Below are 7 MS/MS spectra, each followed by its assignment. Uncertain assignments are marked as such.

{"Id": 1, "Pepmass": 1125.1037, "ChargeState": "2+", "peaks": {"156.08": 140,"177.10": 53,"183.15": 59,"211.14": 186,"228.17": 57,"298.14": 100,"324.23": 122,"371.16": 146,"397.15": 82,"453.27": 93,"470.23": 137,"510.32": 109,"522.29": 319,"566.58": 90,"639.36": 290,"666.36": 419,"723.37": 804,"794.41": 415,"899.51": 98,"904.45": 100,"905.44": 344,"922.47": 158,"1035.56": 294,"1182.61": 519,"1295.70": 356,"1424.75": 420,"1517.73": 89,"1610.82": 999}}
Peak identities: 156.08 is y1 +H; 371.16 is y3 +NT; 470.23 is y4 +V; 666.36 is y6 +PV; 723.37 is y7 +G; 794.41 is y8 +A; 922.47 is y9 +Q; 1035.56 is y10 +L; 1182.61 is y11 +F; 1295.70 is y12 +L; 1424.75 is y13 +E; 1610.82 is y14 +W; 639.36 is b6; 904.45 is y9-H2O; 905.44 is y9-NH3; 298.14 is b3-H2O; 183.15 is int. PL-CO; 211.14 is int. PL; 324.23 is int. PLL
Candidates:
1) VSEPLLWELFLQAGPVVNTH [very high]
PTMs: none; Molecular formula: C106H161N25O29; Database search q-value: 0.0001

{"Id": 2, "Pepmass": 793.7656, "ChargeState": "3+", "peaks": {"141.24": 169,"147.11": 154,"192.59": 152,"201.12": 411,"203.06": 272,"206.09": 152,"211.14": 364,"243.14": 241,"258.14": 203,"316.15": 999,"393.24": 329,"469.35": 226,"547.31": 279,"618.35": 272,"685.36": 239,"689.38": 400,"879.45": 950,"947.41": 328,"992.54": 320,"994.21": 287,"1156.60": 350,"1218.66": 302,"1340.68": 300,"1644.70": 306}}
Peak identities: 147.11 is y1 +K; 547.31 is y5; 618.35 is y6 +A; 689.38 is y7 +A; 879.45 is y8 +W[+3.9949]; 992.54 is y9 +L; 1340.68 is y12 +GQY; 203.06 is b2 +SD; 316.15 is b3 +L; 258.14 is y2-H2O; 201.12 is int. LS; 211.14 is int. PL
Candidates:
1) SDLLSPLLSLGQYLW[+3.9949]AASLAEK [low]

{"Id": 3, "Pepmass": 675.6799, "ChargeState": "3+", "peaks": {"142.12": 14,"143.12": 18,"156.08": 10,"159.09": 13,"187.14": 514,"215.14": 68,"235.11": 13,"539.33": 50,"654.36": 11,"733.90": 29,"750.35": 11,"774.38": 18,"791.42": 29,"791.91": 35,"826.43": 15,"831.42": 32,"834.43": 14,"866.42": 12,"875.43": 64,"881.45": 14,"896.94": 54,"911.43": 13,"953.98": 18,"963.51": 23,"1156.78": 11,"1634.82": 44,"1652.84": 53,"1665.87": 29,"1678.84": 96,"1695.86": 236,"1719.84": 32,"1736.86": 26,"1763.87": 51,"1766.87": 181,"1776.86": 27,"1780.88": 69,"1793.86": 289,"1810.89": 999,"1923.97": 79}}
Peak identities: nothing assigned
Candidates: unassigned

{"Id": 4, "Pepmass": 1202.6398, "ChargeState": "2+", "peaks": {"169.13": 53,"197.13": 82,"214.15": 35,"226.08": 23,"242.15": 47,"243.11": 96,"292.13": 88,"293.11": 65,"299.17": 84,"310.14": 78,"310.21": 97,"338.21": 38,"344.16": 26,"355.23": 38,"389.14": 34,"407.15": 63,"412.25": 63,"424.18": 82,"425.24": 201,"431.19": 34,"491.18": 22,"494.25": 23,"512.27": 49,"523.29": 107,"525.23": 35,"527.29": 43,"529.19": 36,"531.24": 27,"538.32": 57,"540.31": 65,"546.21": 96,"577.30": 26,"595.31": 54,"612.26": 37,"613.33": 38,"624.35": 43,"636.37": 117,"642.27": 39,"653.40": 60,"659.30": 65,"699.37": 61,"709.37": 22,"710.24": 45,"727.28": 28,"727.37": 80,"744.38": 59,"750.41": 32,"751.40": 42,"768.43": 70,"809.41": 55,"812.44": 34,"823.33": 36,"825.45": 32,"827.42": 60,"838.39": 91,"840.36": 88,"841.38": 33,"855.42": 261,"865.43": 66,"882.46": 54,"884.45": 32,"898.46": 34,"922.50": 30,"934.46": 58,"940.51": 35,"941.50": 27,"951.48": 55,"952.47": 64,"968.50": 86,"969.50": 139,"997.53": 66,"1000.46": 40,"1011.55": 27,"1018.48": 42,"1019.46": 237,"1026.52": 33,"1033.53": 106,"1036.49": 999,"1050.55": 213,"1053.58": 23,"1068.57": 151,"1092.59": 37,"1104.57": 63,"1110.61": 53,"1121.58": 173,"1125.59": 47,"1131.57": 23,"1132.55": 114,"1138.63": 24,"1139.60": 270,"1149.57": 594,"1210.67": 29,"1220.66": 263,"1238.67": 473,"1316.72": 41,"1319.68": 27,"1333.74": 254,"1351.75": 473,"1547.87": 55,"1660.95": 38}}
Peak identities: 1092.59 is y9; 1220.66 is y10 +Q; 1333.74 is y11 +L; 310.21 is b3 +IPV; 884.45 is b9; 1316.72 is y11-NH3
Candidates:
1) IPVLECAASWLQRTPVVYCVR via the M+1 peak [low]

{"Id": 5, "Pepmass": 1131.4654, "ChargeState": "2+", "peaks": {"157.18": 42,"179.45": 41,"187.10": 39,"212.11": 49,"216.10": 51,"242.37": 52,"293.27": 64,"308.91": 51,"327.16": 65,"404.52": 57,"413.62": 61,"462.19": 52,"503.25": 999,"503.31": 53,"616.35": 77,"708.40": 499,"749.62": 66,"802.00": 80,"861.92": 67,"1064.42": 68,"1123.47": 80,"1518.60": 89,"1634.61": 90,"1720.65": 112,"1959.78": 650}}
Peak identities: 503.25 is y5; 1518.60 is y15; 1720.65 is y17 +SD; 1959.78 is y20 +PAA; 216.10 is b2 +SQ; 327.16 is int. SPAA
Candidates:
1) SQSPAASDC[+119.0041]SSSSSSASLPSSGR [very low]

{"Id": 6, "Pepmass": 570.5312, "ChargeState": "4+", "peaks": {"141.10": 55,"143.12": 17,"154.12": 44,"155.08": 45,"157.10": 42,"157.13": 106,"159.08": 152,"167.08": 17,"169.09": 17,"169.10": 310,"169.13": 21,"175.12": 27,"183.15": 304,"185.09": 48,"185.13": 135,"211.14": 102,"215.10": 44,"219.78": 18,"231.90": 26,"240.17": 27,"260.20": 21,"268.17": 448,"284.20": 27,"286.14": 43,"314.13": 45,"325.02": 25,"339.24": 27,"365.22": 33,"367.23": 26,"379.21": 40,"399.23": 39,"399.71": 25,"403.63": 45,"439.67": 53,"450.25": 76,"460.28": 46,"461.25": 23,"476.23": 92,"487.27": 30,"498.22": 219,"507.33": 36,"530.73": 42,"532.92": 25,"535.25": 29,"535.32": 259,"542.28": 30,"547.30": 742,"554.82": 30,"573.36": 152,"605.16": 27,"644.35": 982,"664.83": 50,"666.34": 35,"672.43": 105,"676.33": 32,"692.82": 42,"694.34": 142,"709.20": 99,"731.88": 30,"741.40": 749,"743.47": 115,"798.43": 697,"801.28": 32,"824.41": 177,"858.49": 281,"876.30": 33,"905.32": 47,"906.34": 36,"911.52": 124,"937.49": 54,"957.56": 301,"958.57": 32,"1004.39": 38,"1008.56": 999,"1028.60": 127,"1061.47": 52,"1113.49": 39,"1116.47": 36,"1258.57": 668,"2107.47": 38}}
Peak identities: 175.12 is y1 +R; 379.21 is y3 +GF; 450.25 is y4 +A; 547.30 is y5 +P; 644.35 is y6 +P; 741.40 is y7 +P; 798.43 is y8 +G; 399.71 is y8 2+; 911.52 is y9 +I; 1008.56 is y10 +P; 159.08 is b2 +AS; 709.20 is b7; 905.32 is b9 +PV; 1004.39 is b10 +V; 141.10 is int. PA-CO; 155.08 is int. GP; 157.10 is int. SP-CO; 167.08 is int. SP-H2O; 169.10 is int. PA; 183.15 is int. PI-CO; 185.09 is int. SP; 211.14 is int. PI; 268.17 is int. VPA; 286.14 is int. SPT; 365.22 is int. PAVP; 535.32 is int. PAVPIG
Candidates:
1) ASPSPTDPVVPAVPIGPPPAGFR with an iron(III) ion in place of three protons (+52.911 Da); the site is not settled [high]

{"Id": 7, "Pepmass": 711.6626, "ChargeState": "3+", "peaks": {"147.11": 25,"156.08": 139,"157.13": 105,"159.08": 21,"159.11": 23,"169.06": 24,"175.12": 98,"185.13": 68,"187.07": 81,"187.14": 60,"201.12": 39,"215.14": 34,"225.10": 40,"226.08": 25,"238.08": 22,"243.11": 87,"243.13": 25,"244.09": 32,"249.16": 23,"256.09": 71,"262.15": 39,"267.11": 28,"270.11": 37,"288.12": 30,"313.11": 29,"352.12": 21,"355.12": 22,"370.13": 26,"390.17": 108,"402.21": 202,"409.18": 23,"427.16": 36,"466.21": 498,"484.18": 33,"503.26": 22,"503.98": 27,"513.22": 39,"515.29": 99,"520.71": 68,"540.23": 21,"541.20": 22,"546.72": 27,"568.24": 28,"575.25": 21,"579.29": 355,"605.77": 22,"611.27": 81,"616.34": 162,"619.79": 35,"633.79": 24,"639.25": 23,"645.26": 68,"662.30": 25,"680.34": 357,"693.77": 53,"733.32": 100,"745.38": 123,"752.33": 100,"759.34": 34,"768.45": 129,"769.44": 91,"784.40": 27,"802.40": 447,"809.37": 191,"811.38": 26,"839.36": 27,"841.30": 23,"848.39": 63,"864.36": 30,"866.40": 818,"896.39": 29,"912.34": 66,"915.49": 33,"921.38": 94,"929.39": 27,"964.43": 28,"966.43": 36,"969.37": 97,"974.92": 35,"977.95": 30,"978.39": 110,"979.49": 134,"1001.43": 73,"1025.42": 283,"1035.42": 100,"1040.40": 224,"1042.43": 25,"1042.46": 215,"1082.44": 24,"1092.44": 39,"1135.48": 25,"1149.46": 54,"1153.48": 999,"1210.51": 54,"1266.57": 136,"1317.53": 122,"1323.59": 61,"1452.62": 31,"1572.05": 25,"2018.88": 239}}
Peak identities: nothing assigned
Candidates: unknown

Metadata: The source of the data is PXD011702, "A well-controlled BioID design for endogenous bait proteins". The sample was obtained from Homo sapiens. Protein digestion was performed with trypsin. Tandem mass spectra were obtained on Q Exactive. These are deconvoluted peaks, so an ion of higher charge, the precursor included, can appear at its 1+ m/z.